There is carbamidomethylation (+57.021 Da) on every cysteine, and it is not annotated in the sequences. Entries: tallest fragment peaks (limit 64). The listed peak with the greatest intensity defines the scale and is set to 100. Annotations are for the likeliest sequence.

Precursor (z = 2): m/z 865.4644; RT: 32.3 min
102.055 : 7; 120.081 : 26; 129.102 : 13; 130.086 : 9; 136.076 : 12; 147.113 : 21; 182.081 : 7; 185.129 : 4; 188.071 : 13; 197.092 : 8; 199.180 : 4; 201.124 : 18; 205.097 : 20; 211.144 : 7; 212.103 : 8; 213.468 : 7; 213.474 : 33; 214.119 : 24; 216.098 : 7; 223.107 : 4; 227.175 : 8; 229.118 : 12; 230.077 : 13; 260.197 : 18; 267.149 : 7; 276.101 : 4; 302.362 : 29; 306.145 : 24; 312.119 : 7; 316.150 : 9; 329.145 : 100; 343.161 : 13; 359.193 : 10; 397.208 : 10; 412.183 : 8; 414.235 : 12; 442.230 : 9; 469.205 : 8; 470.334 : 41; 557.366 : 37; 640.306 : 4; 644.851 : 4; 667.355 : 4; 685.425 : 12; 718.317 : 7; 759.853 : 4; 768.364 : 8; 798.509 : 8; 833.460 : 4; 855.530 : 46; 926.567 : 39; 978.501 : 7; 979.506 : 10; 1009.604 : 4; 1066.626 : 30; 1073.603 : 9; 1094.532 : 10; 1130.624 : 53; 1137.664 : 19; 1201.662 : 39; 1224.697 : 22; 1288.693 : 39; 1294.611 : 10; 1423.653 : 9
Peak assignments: 147.113 = y(1)+ +K | 260.197 = y(2)+ +L | 470.334 = y(4)+ +PI | 557.366 = y(5)+ +S | 685.425 = y(6)+ +Q | 798.509 = y(7)+ +L | 855.530 = y(8)+ +G | 926.567 = y(9)+ +A | 1073.603 = y(10)+ +M[+15.9949] | 1130.624 = y(11)+ +G | 1201.662 = y(12)+ +A | 1288.693 = y(13)+ +S | 644.851 = y(13)++ | 214.119 = b(2)+ +VN | 329.145 = b(3)+ +D | 442.230 = b(4)+ +L | 129.102 = y(1)-H2O+ | 130.086 = y(1)-NH3+ | 1009.604 = y(10)-CH4SO+ | 1066.626 = y(11)-CH4SO+ | 1137.664 = y(12)-CH4SO+ | 1224.697 = y(13)-CH4SO+ | 197.092 = b(2)-NH3+ | 312.119 = b(3)-NH3+ | 414.235 = a(4)+ | 833.460 = parent-CH4SO++ | 199.180 = internal IL-CO | 201.124 = internal LS | 211.144 = internal PI | 216.098 = internal QS | 227.175 = internal IL | 229.118 = internal DL | 230.077 = internal ND | 276.101 = internal AGM[+15.9949] | 316.150 = internal DLS | 343.161 = internal NDL
Potential peptides: {"VNDLSAGM[+15.9949]AGLQSPILK": "almost certain, 99%"}
PTMs: oxidation on M8
Formula: C74H128N20O25S
Precursor mass error: +3.6 ppm
Explained intensity: 70%
Bond coverage: 14 of 16
Protein: Aspartate--tRNA(Asp/Asn) ligase (aspS, Q5ZVG2)
Protein positions: 357-373
Organism: Legionella pneumophila
Order taken from the database: V1-N2, P14-I15

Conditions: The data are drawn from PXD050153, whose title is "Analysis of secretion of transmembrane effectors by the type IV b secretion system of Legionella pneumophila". This one is from Legionella pneumophila. Proteolysis: trypsin. Setup: Q Exactive, HCD.